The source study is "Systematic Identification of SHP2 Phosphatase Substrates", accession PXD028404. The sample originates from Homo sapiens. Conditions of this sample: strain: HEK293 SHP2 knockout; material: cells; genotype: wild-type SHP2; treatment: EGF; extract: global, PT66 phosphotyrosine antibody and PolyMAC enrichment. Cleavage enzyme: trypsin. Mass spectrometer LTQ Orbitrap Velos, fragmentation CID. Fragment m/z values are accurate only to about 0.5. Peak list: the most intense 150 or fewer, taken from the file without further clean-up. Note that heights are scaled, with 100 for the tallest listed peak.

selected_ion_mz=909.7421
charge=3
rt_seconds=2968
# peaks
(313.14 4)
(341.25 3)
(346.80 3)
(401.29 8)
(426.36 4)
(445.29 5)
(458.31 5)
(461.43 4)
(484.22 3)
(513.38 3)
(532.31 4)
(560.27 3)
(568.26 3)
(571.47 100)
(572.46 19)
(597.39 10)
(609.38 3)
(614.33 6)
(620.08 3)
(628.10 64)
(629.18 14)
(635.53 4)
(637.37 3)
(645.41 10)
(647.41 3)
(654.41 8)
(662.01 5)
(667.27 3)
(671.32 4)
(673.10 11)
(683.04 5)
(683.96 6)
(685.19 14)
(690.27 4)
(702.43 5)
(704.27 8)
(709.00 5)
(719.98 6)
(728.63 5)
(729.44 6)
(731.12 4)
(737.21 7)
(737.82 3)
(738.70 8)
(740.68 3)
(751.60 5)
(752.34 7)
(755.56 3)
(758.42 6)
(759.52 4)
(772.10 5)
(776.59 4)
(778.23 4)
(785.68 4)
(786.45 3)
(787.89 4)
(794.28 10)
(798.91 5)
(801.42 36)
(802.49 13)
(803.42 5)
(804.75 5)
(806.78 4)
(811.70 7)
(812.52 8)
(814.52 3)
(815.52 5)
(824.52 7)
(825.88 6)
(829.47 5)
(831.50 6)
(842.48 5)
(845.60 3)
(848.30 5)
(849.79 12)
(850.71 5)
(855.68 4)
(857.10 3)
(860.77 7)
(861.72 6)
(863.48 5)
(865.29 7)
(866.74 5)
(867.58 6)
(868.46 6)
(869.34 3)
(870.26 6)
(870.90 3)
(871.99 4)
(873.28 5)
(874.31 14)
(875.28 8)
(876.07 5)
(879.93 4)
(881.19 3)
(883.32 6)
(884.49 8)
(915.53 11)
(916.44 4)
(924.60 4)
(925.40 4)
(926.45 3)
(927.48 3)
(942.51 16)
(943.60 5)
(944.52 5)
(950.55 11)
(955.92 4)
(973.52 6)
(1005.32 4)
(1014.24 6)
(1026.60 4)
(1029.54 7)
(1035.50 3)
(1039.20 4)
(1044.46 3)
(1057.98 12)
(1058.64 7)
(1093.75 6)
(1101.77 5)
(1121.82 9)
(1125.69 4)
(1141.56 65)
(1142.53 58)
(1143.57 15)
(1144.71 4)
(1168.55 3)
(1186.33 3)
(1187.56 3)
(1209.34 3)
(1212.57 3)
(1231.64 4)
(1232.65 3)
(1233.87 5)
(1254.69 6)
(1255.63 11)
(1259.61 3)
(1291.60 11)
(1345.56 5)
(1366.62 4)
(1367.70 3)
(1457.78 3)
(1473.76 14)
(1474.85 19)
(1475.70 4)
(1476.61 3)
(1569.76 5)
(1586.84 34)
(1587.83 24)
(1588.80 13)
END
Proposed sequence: GANDQGASGALSSDLELPENPY(ph)SQVK
Conf.: 0.98
Lower-ranked matches: none found
Modified residues: phosphorylation on Y22
Chemical formula: C111H176N31O47P
Monoisotopic mass: 2726.2072 Da
Intensity explained: 46%
From protein: Cingulin (CGN, Q9P2M7)
Taxon: Homo sapiens
Measured neutral mass: 2726.204 Da
Residues whose order the peaks leave open: G1-Q5, G6-A7, S8-G9, S13-D14, P21-Y22, S23-K26
Peak assignments: 461.43 (y4+) | 571.47 (y9++) | 597.39 (b7-NH3+) | 614.33 (b7+) | 628.10 (y10++) | 673.10 (b15++) | 758.42 (b9+) | 759.52 (b9+ isotope) | 794.28 (b17++) | 801.42 (y6+) | 802.49 (y6+ isotope) | 829.47 (b10+) | 849.79 (y14++) | 884.49 (y15-H2O++) | 915.53 (y7+) | 916.44 (y7+ isotope) | 942.51 (b11+) | 943.60 (b11+ isotope) | 1029.54 (b12+) | 1044.46 (y8+) | 1057.98 (y19++) | 1121.82 (y21++) | 1141.56 (y9+) | 1142.53 (y9+ isotope) | 1231.64 (b14+) | 1254.69 (y10+) | 1473.76 (b16+) | 1586.84 (b17+) | 1587.83 (b17+ isotope)